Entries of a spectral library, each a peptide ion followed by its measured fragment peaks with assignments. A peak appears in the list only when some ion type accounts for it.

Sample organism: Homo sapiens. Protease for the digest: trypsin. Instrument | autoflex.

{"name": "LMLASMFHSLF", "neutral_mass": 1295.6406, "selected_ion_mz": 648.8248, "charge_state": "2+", "data": {"217.138": [98, "a2"],"503.255": [75, "y4"],"781.378": [30, "y6"],"868.397": [45, "y7"],"939.447": [100, "y8"],"1052.514": [94, "y9"]}}
Conf.: confident